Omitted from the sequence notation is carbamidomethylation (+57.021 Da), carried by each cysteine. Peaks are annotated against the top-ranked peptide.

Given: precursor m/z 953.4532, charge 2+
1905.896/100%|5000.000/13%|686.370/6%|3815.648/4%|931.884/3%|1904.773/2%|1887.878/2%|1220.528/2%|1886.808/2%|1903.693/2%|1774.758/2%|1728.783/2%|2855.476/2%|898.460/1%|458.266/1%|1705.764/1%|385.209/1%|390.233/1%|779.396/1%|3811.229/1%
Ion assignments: 390.23 y3 +DKK, 1220.53 y11, 1705.76 y15, 458.27 b4, 686.37 b6 +EV, 898.46 b8 +PD, 1905.90 parent
Match: TVKEEVPDDDATTDDKK
How sure: good
PTMs: none | Share of listed intensity explained: 75% | Cleavages seen: 5 of 16 | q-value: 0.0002 | Stretches of unproven order: T1-V2, K3-E4, E5-V6, P7-D8, D9-D14, D15-K17

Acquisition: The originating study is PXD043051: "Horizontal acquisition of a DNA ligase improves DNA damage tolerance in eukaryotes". Species sampled: Adineta vaga. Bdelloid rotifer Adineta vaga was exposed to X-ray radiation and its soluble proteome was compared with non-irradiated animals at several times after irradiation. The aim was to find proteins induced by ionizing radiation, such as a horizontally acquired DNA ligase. Sample details: material: whole animal soluble protein extract. Protease: trypsin. The spectra were recorded on timsTOF Pro.